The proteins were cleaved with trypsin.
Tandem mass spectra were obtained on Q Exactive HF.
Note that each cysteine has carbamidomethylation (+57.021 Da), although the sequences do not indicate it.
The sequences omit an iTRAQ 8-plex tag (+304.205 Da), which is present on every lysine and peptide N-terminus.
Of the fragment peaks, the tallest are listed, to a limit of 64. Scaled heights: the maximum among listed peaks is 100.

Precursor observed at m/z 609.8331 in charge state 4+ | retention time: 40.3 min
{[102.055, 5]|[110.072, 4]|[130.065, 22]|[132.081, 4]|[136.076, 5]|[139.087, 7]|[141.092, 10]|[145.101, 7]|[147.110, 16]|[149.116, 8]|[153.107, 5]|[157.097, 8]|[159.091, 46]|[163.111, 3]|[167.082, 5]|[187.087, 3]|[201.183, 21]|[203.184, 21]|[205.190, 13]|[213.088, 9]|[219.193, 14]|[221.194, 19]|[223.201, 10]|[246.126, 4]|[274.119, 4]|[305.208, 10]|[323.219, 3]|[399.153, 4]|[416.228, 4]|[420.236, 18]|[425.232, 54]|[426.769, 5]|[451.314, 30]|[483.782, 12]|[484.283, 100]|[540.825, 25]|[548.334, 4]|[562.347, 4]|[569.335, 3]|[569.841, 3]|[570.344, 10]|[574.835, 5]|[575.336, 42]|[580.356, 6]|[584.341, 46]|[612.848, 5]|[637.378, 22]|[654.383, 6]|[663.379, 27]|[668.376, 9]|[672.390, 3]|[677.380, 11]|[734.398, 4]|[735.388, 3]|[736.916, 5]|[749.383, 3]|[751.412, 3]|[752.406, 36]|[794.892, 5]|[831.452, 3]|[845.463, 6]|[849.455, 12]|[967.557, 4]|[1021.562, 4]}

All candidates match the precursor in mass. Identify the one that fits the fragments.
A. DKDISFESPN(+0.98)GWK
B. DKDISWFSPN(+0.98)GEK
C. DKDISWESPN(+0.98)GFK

Answer: B (DKDISWFSPN(+0.98)GEK). Tally of matched b and y ions: 8 for A, 13 for B and 9 for C.

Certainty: 0.98
Ion assignments: 102.055 -> imm. E; 159.091 -> imm. W; 274.119 -> internal-SW; 305.208 -> cleaved tag; 416.228 -> y5-18(2+); 420.236 -> b1; 425.232 -> y5(2+); 426.769 -> b2(2+); 451.314 -> y1; 484.283 -> b3(2+); 540.825 -> b4(2+); 548.334 -> internal-KD; 562.347 -> y2-18; 575.336 -> b5-18(2+); 580.356 -> y2; 584.341 -> b5(2+); 637.378 -> y3; 668.376 -> b6-18(2+); 677.380 -> b6(2+); 734.398 -> y4-18; 752.406 -> y4; 831.452 -> y5-18; 849.455 -> y5; 967.557 -> b3